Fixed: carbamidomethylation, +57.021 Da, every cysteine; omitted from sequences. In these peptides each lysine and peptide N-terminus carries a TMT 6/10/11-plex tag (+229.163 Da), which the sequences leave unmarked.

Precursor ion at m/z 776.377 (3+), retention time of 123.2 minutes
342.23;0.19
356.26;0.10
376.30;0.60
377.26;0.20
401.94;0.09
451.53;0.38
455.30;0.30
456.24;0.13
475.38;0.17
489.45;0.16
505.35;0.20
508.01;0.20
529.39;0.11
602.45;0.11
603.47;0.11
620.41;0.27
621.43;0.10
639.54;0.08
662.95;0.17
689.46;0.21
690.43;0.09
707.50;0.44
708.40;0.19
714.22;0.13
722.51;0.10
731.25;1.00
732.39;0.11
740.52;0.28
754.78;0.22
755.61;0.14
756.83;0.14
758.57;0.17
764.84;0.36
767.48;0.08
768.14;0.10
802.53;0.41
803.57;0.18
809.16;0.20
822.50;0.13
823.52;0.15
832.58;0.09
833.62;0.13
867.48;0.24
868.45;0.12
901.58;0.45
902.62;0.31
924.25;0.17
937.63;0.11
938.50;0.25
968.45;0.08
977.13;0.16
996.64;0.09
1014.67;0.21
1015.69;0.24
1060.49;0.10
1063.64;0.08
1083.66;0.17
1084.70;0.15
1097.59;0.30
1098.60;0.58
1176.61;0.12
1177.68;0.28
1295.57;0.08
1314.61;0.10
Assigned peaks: {"y1": 376.30, "y2": 505.35, "y3": 620.41, "y4": 707.50, "y5": 867.48, "y6": 968.45, "y7": 1083.66, "y10++": 714.22, "b3": 529.39, "b4": 689.46, "b5": 802.53, "b6": 901.58, "b6++": 451.53, "b7": 1014.67, "b11++": 731.25, "y3-H2O": 602.45, "b7-H2O": 996.64, "y1 isotope": 377.26, "y3 isotope": 621.43, "y4 isotope": 708.40, "b5 isotope": 803.57, "y5 isotope": 868.45, "b6 isotope": 902.62}
Match: EAVCIVLS(+27.99)DDTCSDEK
Est. probability: 0.60
Close rivals: EAVCIVLSDDT(+27.99)CSDEK 0.25; another sequence or form 0.15
Same sequence; the site is what is uncertain.
Source protein: Transitional endoplasmic reticulum ATPase (VCP, P55072)
Location: 66-81
Organism: Homo sapiens

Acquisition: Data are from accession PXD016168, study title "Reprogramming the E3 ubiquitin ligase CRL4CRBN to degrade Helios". The sample material stems from Homo sapiens. Sample details: run type: fraction series; strain: Jurkat; material: cells; health: T-cell acute lymphoblastic leukemia cell line; time: 4 hours; tmt channels: vehicle (DMSO) x3, ALV1 1 µM, ALV2 1 µM; fraction: 22. Proteins were subjected to digestion with trypsin. The measurements used Orbitrap Fusion Lumos as the mass spectrometer and CID for fragmentation. Fragment masses are of low resolution, good to about 0.5 m/z.